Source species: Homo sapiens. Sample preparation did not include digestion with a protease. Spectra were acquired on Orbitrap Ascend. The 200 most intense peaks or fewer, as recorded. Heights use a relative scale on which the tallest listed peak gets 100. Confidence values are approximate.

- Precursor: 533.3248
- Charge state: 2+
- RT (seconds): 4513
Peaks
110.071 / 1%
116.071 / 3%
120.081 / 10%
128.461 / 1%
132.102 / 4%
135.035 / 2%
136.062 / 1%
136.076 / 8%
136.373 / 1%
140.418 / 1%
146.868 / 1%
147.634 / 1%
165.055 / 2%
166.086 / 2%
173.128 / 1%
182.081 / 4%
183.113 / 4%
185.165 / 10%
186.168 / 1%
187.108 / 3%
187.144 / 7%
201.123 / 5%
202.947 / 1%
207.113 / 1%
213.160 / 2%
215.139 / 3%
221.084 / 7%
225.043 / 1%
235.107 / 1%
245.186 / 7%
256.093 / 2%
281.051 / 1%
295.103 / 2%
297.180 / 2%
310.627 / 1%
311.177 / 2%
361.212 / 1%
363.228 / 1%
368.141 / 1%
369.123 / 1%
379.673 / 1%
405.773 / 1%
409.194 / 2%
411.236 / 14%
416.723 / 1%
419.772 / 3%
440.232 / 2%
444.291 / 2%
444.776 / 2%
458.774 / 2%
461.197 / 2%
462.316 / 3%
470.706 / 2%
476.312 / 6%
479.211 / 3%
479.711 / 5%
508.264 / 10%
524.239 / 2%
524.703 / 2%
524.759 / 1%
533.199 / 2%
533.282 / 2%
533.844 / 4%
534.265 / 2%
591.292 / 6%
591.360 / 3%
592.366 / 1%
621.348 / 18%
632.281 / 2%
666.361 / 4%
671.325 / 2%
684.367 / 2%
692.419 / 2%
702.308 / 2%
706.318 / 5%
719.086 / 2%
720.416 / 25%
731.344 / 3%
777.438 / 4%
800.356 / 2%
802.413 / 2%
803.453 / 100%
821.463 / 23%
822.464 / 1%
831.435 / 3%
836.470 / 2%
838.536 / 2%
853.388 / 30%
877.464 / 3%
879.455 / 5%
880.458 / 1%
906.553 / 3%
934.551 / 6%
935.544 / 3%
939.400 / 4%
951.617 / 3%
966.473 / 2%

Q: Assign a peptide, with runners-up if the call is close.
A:
1. RHDVIVTII 0.99

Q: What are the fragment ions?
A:
ion	m/z
immonium H	110.071
y1	132.102
int VT-CO	173.128
int VT-H2O	183.113
int VI-CO	185.165
int VI-CO isotope	186.168
int TI-CO	187.144
int VT	201.123
int VI	213.160
int TI	215.139
y2	245.186
b5^2	311.177
b3	409.194
b7^2	411.236
b8-H2O^2	458.774
b4	508.264
b5	621.348
a6	692.419
b6	720.416
b7-H2O	803.453
b7	821.463
b7 isotope	822.464
a8	906.553
b8	934.551

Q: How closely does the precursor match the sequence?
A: Using the theoretical m/z of 533.3244, one obtains an error of +0.8 ppm.